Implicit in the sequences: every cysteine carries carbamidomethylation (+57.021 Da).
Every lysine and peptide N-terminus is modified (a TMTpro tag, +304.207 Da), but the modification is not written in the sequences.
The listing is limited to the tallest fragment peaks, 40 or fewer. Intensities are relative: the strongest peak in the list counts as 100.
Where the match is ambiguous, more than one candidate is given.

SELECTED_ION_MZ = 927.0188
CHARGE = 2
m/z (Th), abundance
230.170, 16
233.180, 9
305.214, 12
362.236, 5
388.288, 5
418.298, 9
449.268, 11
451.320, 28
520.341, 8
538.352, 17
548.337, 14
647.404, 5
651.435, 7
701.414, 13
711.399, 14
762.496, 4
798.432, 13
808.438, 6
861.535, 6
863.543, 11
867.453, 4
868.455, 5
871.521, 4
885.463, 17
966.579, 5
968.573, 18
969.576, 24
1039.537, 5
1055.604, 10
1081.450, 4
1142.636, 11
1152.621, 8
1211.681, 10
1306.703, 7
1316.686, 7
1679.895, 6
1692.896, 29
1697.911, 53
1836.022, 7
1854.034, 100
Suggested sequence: GSVYSSPGLYSK
Conf.: confident, 99%
Could also be: none close
Explained intensity: 40%
Bond coverage: 11 of 11
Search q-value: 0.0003
Neutral mass: 1852.023 Da
Fragment assignments: 305.21 cleaved tag; 362.24 b1; 449.27 b2; 451.32 y1; 520.34 a3; 538.35 y2; 548.34 b3; 701.41 y3; 711.40 b4; 798.43 b5; 867.45 b6-H2O; 868.46 b6-H2O 13C; 871.52 y5; 885.46 b6; 968.57 y6; 1039.54 b8; 1055.60 y7; 1142.64 y8; 1152.62 b9

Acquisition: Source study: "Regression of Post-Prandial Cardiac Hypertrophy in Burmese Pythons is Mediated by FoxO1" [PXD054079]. Sample organism: Python bivittatus. Experimental condition: material: heart ventricle tissue; mixed: pooled feeding timepoints (TMT multiplex). The digestion used trypsin. For these measurements the instrument was Q Exactive HF-X. Fragments with a clear isotope pattern were recalculated as singly charged ions.